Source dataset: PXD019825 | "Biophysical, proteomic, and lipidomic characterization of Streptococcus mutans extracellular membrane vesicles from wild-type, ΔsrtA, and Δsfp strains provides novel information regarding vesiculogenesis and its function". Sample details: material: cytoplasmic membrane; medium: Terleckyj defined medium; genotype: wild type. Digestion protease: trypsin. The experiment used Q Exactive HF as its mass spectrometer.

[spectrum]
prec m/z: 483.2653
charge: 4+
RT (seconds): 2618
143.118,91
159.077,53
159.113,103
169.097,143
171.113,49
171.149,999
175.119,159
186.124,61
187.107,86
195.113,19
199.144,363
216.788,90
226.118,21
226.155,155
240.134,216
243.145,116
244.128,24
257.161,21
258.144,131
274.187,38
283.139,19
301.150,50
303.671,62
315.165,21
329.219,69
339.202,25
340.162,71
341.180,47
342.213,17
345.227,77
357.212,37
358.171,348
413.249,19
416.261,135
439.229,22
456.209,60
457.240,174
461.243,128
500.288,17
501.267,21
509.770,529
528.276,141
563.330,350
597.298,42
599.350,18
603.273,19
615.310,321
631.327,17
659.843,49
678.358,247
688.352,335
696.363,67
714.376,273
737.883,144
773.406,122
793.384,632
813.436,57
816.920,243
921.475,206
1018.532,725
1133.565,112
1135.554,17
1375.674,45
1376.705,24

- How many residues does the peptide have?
  The peptide has 19 residues.

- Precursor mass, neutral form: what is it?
  Taking the proton mass 1.00728 off the m/z and then multiplying by 4 gives 1929.032 Da.

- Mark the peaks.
  175.12 y1, 274.19 y2, 345.23 y3, 416.26 y4, 563.33 y5, 678.36 y6, 793.38 y7, 921.48 y8, 461.24 y8^2, 1018.53 y9, 509.77 y9^2, 1133.57 y10, 631.33 y11^2, 659.84 y12^2, 688.35 y13^2, 737.88 y14^2, 773.41 y15^2, 816.92 y16^2, 199.14 b2, 257.16 y2-17, 171.15 a2, 143.12 int. AV-28, 159.08 int. SA, 159.11 int. VS-28, 169.10 int. VS-18, 171.11 int. AV, 186.12 int. GK, 187.11 int. VS, 226.16 int. PK, 240.13 int. VSA-18, 243.15 int. GGK, 244.13 int. KD, 258.14 int. VSA, 301.15 int. GKD, 315.17 int. SAVG, 341.18 int. KDP, 342.21 int. VGGK, 357.21 int. VVSA, 358.17 int. GGKD, 456.21 int. DPKD, 603.27 int. PKDDF

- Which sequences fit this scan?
  VVVSAVGGKDPKDDFAAVR 99%

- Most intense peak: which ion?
  m/z 171.149 is due to a2, that is, the first 2 residues (VV), charge 1+, minus CO.

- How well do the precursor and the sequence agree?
  Referenced to the computed m/z of 483.2653, the error is +0.1 ppm.